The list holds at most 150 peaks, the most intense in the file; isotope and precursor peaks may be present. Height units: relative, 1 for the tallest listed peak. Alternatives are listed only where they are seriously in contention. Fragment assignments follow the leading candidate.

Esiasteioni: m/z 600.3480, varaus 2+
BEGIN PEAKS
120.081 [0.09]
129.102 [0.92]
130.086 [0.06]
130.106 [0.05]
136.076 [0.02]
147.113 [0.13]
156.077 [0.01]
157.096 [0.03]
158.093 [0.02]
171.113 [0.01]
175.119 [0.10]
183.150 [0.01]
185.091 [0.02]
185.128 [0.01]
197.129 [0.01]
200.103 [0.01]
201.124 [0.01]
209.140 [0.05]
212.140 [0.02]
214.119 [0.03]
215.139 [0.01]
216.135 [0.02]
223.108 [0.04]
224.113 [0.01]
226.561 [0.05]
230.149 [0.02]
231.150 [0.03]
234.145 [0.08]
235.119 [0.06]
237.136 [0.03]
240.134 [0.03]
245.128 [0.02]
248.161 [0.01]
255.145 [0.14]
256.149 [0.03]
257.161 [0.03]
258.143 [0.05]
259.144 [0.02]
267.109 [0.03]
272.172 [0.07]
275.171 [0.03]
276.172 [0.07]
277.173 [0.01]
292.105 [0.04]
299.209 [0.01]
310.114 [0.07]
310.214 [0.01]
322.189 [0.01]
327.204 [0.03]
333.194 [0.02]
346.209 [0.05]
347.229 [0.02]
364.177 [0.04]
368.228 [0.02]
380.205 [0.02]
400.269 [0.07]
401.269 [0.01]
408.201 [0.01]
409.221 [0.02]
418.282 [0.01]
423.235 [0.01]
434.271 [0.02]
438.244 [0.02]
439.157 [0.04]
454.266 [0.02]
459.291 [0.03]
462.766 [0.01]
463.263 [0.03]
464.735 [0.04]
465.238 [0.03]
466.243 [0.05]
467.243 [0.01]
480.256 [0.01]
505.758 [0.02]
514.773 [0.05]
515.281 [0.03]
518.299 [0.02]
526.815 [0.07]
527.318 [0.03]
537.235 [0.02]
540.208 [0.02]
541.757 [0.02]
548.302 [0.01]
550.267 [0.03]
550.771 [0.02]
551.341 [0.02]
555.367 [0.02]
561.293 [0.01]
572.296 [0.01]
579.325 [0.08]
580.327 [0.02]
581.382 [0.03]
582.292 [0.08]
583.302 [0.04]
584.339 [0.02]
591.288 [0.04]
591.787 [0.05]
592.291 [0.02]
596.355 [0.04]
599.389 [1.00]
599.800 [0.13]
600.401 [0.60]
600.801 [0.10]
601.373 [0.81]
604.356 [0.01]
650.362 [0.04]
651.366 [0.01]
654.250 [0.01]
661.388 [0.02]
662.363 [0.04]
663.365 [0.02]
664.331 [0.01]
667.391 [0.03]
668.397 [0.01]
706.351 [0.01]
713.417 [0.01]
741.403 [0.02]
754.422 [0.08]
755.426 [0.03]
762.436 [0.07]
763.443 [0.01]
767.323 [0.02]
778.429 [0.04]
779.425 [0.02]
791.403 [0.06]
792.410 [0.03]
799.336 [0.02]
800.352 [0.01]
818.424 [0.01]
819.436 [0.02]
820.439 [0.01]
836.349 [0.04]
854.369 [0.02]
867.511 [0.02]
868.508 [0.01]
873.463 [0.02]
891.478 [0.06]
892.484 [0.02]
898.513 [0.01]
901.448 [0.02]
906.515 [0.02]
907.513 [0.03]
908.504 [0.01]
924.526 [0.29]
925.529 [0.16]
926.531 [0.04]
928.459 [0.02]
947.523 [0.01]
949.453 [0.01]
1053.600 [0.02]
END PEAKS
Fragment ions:
m/z 147.11: y(1)
m/z 275.17: y(2)
m/z 346.21: y(3)
m/z 459.29: y(4)
m/z 596.36: y(5)
m/z 667.39: y(6)
m/z 754.42: y(7)
m/z 867.51: y(8)
m/z 924.53: y(9)
m/z 462.77: y(9)²⁺
m/z 526.82: y(10)²⁺
m/z 276.17: b(2)
m/z 333.19: b(3)
m/z 604.36: b(6)
m/z 741.40: b(7)
m/z 463.26: b(9)²⁺
m/z 1053.60: b(10)
m/z 129.10: y(1)-H2O
m/z 130.09: y(1)-NH3
m/z 257.16: y(2)-H2O
m/z 258.14: y(2)-NH3
m/z 579.33: y(5)-NH3
m/z 650.36: y(6)-NH3
m/z 906.52: y(9)-H2O
m/z 907.51: b(9)-H2O
m/z 908.50: b(9)-NH3
m/z 454.27: b(9)-H2O²⁺
m/z 518.30: b(10)-H2O²⁺
m/z 299.21: KGL internal
m/z 322.19: AHI internal
m/z 409.22: LSAH internal
m/z 120.08: immonium F
m/z 130.11: y(1)-H2O iso1
m/z 277.17: b(2) iso1
m/z 527.32: y(10)²⁺ iso1
m/z 580.33: y(5)-NH3 iso1
m/z 651.37: y(6)-NH3 iso1
m/z 668.40: y(6) iso1
m/z 755.43: y(7) iso1
m/z 868.51: y(8) iso1
m/z 925.53: y(9) iso1
m/z 926.53: y(9) iso2
Candidates, best first:
  FKGLSAHIAQK (99%)
Elemental formula: C55H90N16O14
Monoisotopic mass: 1198.6822 Da
Share of listed intensity explained: 33%
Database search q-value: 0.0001
Organism: Fervidobacterium pennivorans
Measured neutral mass: 1198.681 Da

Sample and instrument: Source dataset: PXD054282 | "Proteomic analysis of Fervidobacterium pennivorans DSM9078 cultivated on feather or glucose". The sample material stems from Fervidobacterium pennivorans DSM 9078. The sample: strain: DSM 9078; genome: CP003260. Proteins were cut into peptides with trypsin. Data were collected on Orbitrap Exploris 480.